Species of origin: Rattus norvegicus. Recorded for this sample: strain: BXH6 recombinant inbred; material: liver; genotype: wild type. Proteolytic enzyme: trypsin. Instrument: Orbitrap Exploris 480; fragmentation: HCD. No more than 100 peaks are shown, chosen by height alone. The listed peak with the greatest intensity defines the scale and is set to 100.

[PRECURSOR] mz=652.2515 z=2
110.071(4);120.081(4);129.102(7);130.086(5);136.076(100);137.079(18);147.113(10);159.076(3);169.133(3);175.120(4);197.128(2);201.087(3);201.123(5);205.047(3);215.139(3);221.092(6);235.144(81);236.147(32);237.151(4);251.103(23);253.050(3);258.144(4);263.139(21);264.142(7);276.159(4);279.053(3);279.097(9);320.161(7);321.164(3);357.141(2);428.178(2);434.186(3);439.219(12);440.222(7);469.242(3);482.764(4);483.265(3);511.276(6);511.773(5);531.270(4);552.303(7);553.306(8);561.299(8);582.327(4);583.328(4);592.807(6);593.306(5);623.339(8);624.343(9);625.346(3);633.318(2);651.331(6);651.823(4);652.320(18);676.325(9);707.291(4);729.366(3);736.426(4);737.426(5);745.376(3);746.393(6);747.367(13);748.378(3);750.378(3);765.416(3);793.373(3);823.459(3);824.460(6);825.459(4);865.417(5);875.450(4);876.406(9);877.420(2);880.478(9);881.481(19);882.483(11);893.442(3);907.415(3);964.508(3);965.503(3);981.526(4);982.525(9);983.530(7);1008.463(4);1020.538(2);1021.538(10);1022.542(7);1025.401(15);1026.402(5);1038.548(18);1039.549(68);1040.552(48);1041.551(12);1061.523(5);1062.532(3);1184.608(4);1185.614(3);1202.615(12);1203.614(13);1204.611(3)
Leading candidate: DYC(mmts)EADGLSER (confident)
Mods: methylthio (MMTS) blocking on C3; Calculated mass: 1302.4857 Da; Backbone bonds with an ion: 6 of 10; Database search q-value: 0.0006; Species: Rattus norvegicus
Peak assignments: immonium Y = 136.076 | a2 = 251.103 | immonium Y+i = 137.079 | y9 = 1025.401 | y7 = 747.367 | y6 = 676.325 | y8 = 876.406 | b2 = 279.097 | y5 = 561.299 | y9+i = 1026.402 | y1 = 175.120 | GLS internal = 258.144